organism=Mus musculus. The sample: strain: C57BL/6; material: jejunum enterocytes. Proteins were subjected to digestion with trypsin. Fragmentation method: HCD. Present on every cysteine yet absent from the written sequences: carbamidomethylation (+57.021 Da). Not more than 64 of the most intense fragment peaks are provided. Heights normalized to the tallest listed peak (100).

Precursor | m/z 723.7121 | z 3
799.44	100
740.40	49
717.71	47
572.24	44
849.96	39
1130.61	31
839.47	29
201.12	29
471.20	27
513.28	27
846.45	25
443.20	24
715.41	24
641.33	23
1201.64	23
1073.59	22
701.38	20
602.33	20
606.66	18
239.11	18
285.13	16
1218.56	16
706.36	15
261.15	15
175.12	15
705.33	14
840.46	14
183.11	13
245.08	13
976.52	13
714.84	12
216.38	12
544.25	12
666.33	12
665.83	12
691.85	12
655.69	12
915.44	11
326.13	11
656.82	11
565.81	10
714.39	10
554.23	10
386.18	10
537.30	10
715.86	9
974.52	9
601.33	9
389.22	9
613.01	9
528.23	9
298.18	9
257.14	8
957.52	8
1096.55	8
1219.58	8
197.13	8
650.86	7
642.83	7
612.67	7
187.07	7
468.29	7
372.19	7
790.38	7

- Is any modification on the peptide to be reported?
  No reportable modification.

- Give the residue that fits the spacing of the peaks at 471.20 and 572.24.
  The spacing comes out at 101.04. That corresponds to threonine (T), residue mass 101.05.

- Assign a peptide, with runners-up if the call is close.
  * GEFHTPVTVAGPHVVQPSGPR | confident

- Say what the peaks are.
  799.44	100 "y16^2+"
740.40	49 "y7"
717.71	47 "p-18^3+"
572.24	44 "b5"
849.96	39 "y17^2+"
1130.61	31 "y11"
839.47	29 "y8"
201.12	29 "int. VT"
471.20	27 "b4"
513.28	27 "y5"
846.45	25 "?"
443.20	24 "a4"
715.41	24 "?"
641.33	23 "y6"
1201.64	23 "y12"
1073.59	22 "y10"
701.38	20 "y14^2+"
602.33	20 "?"
606.66	18 "?"
239.11	18 "int. HT"
285.13	16 "int. FH"
1218.56	16 "?"
706.36	15 "b14-18^2+"
261.15	15 "?"
175.12	15 "y1"
705.33	14 "?"
840.46	14 "?"
183.11	13 "int. VT-18"
245.08	13 "?"
976.52	13 "y9"
714.84	12 "?"
216.38	12 "?"
544.25	12 "a5"
666.33	12 "b13^2+ isotope"
665.83	12 "b13^2+"
691.85	12 "?"
655.69	12 "?"
915.44	11 "?"
326.13	11 "?"
656.82	11 "b13-18^2+"
565.81	10 "y11^2+"
714.39	10 "?"
554.23	10 "b5-18"
386.18	10 "int. FHT"
537.30	10 "y10^2+"
715.86	9 "?"
974.52	9 "?"
601.33	9 "y12^2+"
389.22	9 "?"
613.01	9 "y18^3+ isotope"
528.23	9 "?"
298.18	9 "int. TPV"
257.14	8 "y5^2+"
957.52	8 "?"
1096.55	8 "b11"
1219.58	8 "?"
197.13	8 "int. PV"
650.86	7 "y13^2+"
642.83	7 "?"
612.67	7 "y18^3+"
187.07	7 "b2"
468.29	7 "?"
372.19	7 "?"
790.38	7 "?"
Apparently also in the isolation window: EVDEQMLNVQNK, 2+, precursor 723.85. Ions: 261.15 is y2; 389.22 is y3; 602.33 is y5; 715.41 is y6; 846.45 is y7